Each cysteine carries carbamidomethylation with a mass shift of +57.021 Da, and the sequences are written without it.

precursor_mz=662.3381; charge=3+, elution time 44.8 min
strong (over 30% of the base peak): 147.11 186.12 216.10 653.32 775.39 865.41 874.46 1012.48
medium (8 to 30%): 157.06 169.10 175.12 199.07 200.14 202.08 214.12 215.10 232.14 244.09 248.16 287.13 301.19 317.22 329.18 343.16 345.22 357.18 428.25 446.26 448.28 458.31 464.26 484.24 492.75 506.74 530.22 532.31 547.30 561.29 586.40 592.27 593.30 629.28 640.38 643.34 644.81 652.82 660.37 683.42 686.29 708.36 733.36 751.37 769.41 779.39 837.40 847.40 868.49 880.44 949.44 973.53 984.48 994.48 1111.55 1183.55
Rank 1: NVLHEGTNFVVDQSQAVK [very strong]
PTMs: none; Theoretical neutral mass: 1984.0014 Da; Mass error: -4.5 ppm; Cleavages seen: 12 of 17; Source protein: Scaffold protein ILK (ILK, Q13418); Residues: 279-296; Organism: Homo sapiens; Observed mass: 1983.992 Da; Stretches of unproven order: N1-V2, L3-H4, G6-T7, S14-Q15, A16-V17
Interpreted peaks:
ion	m/z
y1	147.11
a2	186.12
b2	214.12
int VD	215.10
int TN	216.10
int DQ	244.09
int SQA	287.13
y3	317.22
int VDQ	343.16
y4-NH3	428.25
b4	464.26
b9^2+	506.74
y5	532.31
b5	593.30
y6-NH3	643.34
y6	660.37
b7-H2O	733.36
b7	751.37
y7	775.39
b8-H2O	847.40
b8	865.41
y8	874.46
y9	973.53
a9	984.48
b9-H2O	994.48
b9	1012.48
b10	1111.55

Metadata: Sample from Homo sapiens. Experimental condition: clinical group: rheumatoid arthritis; material: CD8+ T cells; treatment: tocilizumab; time: 4 months; method: LC-MS/MS Q Exactive. Fragmented by HCD.